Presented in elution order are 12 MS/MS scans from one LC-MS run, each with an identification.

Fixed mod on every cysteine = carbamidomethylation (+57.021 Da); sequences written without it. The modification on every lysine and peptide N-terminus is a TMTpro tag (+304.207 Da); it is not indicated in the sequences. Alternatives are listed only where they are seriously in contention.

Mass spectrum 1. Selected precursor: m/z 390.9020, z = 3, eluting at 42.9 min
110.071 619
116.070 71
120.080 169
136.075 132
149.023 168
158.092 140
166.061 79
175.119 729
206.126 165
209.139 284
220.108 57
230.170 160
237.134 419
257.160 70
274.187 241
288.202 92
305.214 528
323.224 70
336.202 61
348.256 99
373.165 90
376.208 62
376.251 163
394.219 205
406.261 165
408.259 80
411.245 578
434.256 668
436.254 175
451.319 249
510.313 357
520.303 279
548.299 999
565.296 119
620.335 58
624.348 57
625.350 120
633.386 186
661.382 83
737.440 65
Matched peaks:
110.071 Imm-H
158.092 y1-NH3
175.119 y1
206.126 y3²⁺
209.139 int(VH-CO)
237.134 int(VH)
257.160 y2-NH3
274.187 y2
305.214 cleaved tag
336.202 int(VHV)
394.219 y3-NH3
406.261 a1
411.245 y3
434.256 b1
510.313 y4
520.303 a2
548.299 b2
633.386 a3
661.382 b3
737.440 y6
Rank 1: ENIVHVR, 99%
Molecular formula: C45[13C]7H88N14[15N]2O14
Precursor error: +0.0 ppm
Source protein: Rab GTPase-binding effector protein 1 (Rabep1, O35551)
Protein positions: 686-692
Observed mass: 1169.684 Da

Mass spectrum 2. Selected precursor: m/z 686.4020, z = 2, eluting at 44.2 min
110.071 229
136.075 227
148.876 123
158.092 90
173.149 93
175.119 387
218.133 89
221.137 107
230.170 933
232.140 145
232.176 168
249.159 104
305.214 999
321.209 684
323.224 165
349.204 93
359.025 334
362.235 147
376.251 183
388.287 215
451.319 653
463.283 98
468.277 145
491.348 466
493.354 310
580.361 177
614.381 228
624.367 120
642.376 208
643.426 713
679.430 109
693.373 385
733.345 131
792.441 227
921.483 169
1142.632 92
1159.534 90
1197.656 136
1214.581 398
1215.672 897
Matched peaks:
305.214 cleaved tag
362.235 b1
451.319 y1
463.283 b2
580.361 y2
679.430 y3
693.373 b4
792.441 b5
921.483 b6
Rank 1: GTTEVEK, 99%
Molecular formula: C47[13C]14H104N10[15N]4O20
Precursor error: -0.6 ppm
Source protein: Chromodomain-helicase-DNA-binding protein 4 (Chd4, Q6PDQ2)
Protein positions: 1640-1646
Observed mass: 1370.789 Da

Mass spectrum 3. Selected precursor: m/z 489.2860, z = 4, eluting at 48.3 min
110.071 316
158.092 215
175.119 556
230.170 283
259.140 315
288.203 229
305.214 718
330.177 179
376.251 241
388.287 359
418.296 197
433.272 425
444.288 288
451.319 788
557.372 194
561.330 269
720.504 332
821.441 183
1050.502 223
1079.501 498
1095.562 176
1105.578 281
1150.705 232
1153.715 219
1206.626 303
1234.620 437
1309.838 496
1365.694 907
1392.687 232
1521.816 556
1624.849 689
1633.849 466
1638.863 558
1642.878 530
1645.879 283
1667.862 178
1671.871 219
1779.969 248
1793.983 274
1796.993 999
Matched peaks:
305.214 cleaved tag
451.319 y1
557.372 b2-NH3
720.504 y3
1105.578 b7
1206.626 a8
1234.620 b8
Rank 1: RLEESEGELRK, 90%
Molecular formula: C71[13C]14H146N20[15N]4O27
Precursor error: +0.4 ppm
Source protein: Cingulin-like protein 1 (Cgnl1, Q6AW69)
Protein positions: 667-677
Observed mass: 1953.115 Da

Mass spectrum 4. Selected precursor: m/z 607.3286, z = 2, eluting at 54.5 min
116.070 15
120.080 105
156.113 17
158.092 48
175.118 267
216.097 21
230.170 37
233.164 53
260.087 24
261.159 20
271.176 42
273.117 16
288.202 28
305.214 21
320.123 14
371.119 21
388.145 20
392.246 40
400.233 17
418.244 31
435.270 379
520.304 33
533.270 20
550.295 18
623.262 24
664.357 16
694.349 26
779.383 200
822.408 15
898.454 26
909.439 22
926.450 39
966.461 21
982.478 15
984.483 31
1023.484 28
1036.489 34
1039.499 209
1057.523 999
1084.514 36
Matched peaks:
120.080 Imm-F
158.092 y1-NH3
175.118 y1
216.097 int(QS)
233.164 int(FL-CO)
260.087 int(SGD)
261.159 int(FL)
271.176 y2-NH3
273.117 int(QSG)
288.202 y2
305.214 cleaved tag
320.123 int(GDF)
388.145 int(QSGD)
392.246 b1
418.244 y3-NH3
435.270 y3
520.304 b2
533.270 y4-NH3
550.295 y4
664.357 b4
694.349 y6
779.383 b5
822.408 y7
898.454 a6
926.450 b6
Rank 1: SQSGDFLR, 99%
Molecular formula: C46[13C]7H85N13[15N]2O17
Precursor error: +0.3 ppm
Source protein: Peptidyl-prolyl cis-trans isomerase FKBP9 (Fkbp9, Q9Z247)
Protein positions: 275-282
Observed mass: 1212.643 Da

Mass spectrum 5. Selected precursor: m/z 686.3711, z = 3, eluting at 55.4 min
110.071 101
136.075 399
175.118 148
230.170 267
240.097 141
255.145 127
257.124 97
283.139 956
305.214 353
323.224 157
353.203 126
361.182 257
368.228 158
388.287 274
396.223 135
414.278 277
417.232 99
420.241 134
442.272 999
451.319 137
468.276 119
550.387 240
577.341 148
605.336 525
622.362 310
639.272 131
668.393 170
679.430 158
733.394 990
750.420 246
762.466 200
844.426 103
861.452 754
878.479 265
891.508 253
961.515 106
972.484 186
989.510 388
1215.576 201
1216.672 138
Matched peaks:
110.071 Imm-H
136.075 Imm-Y
257.124 int(QQ)
305.214 cleaved tag
414.278 a1
442.272 b1
550.387 y2
577.341 a2
605.336 b2
679.430 y3
733.394 b3
762.466 y4-CH4SO
844.426 b4-NH3
861.452 b4
891.508 y5-CH4SO
961.515 a5
972.484 b5-NH3
989.510 b5
Rank 1: HYQQQIEM[Oxidation]EKV, 99%
Molecular formula: C78[13C]14H147N19[15N]4O27S
Precursor error: +0.3 ppm
Source protein: Sushi domain containing 5 (Susd5, G3UW60)
Protein positions: 609-619
Observed mass: 2056.091 Da

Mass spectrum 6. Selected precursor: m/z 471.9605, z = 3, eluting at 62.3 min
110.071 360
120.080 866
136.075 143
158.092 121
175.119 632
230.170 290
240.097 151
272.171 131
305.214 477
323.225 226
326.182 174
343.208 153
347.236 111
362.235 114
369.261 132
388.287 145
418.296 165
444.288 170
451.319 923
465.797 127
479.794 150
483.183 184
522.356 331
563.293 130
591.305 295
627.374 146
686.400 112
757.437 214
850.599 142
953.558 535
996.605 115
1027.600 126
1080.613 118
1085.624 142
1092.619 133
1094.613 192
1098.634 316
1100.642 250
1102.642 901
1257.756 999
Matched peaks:
158.092 y1-NH3
175.119 y1
305.214 cleaved tag
326.182 y3-NH3
343.208 y3
479.794 b6²⁺
686.400 y6
757.437 y7
953.558 y9
Rank 1: RPVAMVIPAR, 99%
Molecular formula: C57[13C]7H113N17[15N]2O14S
Precursor error: -1.0 ppm
Source protein: Plectin (Plec, Q9QXS1)
Protein positions: 102-111
Observed mass: 1412.860 Da

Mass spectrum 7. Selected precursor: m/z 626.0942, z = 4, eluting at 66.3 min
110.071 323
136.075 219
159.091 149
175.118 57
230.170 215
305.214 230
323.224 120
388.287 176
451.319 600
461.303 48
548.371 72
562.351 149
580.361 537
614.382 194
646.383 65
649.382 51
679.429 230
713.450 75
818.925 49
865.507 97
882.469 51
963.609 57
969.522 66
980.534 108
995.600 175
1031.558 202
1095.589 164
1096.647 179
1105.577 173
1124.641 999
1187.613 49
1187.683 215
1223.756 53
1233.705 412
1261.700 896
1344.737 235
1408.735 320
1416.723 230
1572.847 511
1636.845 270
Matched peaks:
110.071 Imm-H
159.091 Imm-W
305.214 cleaved tag
451.319 y1
562.351 y2-H2O
580.361 y2
679.429 y3
818.925 b8²⁺
865.507 y4
980.534 y5
995.600 b3
1096.647 a4
1124.641 b4
1233.705 a5
1261.700 b5
1344.737 b6-CH4SO
1408.735 b6
1572.847 b8-CH4SO
1636.845 b8
Rank 1: KEEEHM[Oxidation]IDWVEK, 99%
Molecular formula: C93[13C]21H180N20[15N]6O33S
Precursor error: +0.9 ppm
Source protein: ATP synthase peripheral stalk subunit b, mitochondrial (Atp5pb, Q9CQQ7)
Protein positions: 210-221
Observed mass: 2500.348 Da

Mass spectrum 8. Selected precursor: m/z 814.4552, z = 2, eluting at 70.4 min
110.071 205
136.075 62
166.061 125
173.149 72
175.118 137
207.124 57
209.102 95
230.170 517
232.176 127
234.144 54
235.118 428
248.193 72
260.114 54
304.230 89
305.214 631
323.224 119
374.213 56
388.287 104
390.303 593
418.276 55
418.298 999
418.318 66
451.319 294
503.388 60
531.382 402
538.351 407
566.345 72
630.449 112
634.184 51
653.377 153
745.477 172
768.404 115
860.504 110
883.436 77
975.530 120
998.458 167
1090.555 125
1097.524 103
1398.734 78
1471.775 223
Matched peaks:
305.214 cleaved tag
390.303 a1
418.298 b1
451.319 y1
503.388 a2
531.382 b2
538.351 y2
630.449 b3
653.377 y3
745.477 b4
768.404 y4
860.504 b5
883.436 y5
975.530 b6
998.458 y6
1090.555 b7
1097.524 y7
Rank 1: IIVDDDDSK, 99%
Molecular formula: C58[13C]14H120N12[15N]4O25
Precursor error: -0.2 ppm
Source protein: Maspardin (Spg21, Q9CQC8)
Protein positions: 22-30
Observed mass: 1626.896 Da

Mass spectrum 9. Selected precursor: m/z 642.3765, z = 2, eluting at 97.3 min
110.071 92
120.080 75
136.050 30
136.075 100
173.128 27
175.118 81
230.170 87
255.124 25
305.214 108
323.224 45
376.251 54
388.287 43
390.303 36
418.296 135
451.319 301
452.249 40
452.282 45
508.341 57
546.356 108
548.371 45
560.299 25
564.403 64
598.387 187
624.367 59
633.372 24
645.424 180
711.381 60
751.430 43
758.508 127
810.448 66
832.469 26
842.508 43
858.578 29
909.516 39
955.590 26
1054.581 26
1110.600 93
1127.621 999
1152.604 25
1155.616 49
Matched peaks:
120.080 Imm-F
175.118 y1
305.214 cleaved tag
452.282 b1
633.372 precursor-H2O²⁺
711.381 b3
810.448 b4
832.469 y7
909.516 b5
Rank 1: FMQVVLSR, 90%
Molecular formula: C52[13C]7H99N13[15N]2O14S
Precursor error: -0.6 ppm
Source protein: Hepatocyte growth factor receptor (Met, P16056)
Protein positions: 461-468
Observed mass: 1282.738 Da

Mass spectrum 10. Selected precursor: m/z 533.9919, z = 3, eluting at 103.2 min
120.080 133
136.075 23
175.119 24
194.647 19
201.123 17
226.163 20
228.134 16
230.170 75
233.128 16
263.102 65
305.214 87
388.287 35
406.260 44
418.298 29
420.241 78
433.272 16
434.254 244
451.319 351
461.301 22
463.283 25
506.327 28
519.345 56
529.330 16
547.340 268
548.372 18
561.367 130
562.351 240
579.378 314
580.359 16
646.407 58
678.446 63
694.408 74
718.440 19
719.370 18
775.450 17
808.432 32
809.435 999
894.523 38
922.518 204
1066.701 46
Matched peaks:
120.080 Imm-F
226.163 y1²⁺
228.134 int(VQ)
263.102 int(FD)
305.214 cleaved tag
406.260 a1
434.254 b1
451.319 y1
519.345 a2
529.330 b2-H2O
547.340 b2
561.367 y2-H2O
562.351 y2-NH3
579.378 y2
678.446 y3
694.408 b3
809.435 b4
894.523 a5
922.518 b5
Rank 1: EIFDLVQK, 99%
Molecular formula: C62[13C]14H124N12[15N]4O20
Precursor error: +0.6 ppm
Source protein: E3 ubiquitin-protein ligase RNF149 (Rnf149, Q3U2C5)
Protein positions: 166-173
Observed mass: 1598.954 Da

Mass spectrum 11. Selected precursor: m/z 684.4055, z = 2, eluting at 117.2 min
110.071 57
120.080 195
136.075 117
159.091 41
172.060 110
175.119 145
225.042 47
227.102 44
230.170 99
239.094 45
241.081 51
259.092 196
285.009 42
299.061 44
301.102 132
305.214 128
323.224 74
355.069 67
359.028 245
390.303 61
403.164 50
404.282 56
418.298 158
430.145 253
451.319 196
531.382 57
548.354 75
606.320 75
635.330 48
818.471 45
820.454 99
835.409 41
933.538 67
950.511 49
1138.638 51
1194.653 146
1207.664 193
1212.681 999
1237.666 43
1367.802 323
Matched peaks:
120.080 Imm-F
175.119 y1
305.214 cleaved tag
390.303 a1
418.298 b1
531.382 b2
548.354 y4
820.454 b4
933.538 b5
950.511 y7
1367.802 precursor
Rank 1: LLCELFIR, 99%
Molecular formula: C57[13C]7H107N13[15N]2O15S
Precursor error: -0.2 ppm
Source protein: Protein polybromo-1 (Pbrm1, Q8BSQ9)
Protein positions: 67-74
Observed mass: 1366.796 Da

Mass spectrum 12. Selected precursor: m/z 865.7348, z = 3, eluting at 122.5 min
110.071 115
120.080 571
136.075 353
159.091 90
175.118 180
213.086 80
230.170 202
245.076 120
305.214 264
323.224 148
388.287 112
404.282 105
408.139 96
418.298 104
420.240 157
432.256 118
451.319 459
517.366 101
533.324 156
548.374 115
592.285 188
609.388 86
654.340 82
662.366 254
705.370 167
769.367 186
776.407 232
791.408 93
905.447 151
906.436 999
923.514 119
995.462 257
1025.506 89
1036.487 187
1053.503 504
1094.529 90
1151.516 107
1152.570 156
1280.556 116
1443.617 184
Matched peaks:
120.080 Imm-F
136.075 Imm-Y
175.118 y1
245.076 int(ED)
305.214 cleaved tag
408.139 int(YED)
420.240 b1
432.256 y4
533.324 b2
592.285 y5
662.366 b3
705.370 y6
776.407 y7
791.408 b4
905.447 y8
906.436 b5
1025.506 a6
1036.487 y9
1053.503 b6
1151.516 y10
1152.570 b7
1280.556 y11
1443.617 y12
Rank 1: DLEEDFVYEDMEALCGSLR, 99%
Molecular formula: C105[13C]7H172N24[15N]2O40S2
Precursor error: -0.6 ppm
Source protein: Interferon-related developmental regulator 2 (Ifrd2, Q9D8U0)
Protein positions: 292-310
Observed mass: 2594.183 Da

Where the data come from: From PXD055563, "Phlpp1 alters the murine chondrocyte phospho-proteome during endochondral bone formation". The sample derives from Mus musculus. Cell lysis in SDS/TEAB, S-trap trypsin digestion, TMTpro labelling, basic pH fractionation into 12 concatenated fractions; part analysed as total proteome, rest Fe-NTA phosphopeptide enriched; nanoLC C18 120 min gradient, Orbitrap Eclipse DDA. The peptides result from digestion with trypsin.